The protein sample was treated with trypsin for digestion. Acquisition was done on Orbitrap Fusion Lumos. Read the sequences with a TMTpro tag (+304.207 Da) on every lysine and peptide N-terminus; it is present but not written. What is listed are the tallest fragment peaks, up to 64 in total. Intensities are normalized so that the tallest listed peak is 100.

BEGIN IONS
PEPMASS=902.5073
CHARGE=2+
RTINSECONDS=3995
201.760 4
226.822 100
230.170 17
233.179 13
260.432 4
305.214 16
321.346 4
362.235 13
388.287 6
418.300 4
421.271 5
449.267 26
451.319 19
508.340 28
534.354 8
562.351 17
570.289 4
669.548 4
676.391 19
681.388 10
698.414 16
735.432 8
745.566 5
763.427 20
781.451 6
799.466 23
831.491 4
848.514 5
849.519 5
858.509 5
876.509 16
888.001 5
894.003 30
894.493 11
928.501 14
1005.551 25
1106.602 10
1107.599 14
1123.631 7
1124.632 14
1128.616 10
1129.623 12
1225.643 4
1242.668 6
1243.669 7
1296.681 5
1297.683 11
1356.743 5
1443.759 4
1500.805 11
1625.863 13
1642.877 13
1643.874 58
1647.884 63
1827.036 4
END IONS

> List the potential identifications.
1. GSINSLETW[Trp->Kynurenin]GK (confidence 90%)

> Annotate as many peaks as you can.
305.214 [cleaved tag]; 362.235 [b1]; 421.271 [a2]; 449.267 [b2]; 451.319 [y1]; 508.340 [y2]; 534.354 [a3]; 562.351 [b3]; 676.391 [b4]; 681.388 [y3-NH3]; 698.414 [y3]; 735.432 [a5]; 763.427 [b5]; 781.451 [y4-H2O]; 799.466 [y4]; 848.514 [a6]; 849.519 [a6+i]; 876.509 [b6]; 894.003 [precursor-NH3(2+)]; 928.501 [y5]; 1005.551 [b7]; 1106.602 [b8]; 1128.616 [y7]; 1129.623 [y7+i]; 1225.643 [y8-NH3]; 1242.668 [y8]; 1243.669 [y8+i]; 1296.681 [b9]

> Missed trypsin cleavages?
None.

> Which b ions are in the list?
b1, b2, b3, b4, b5, b6, b7, b8 and b9.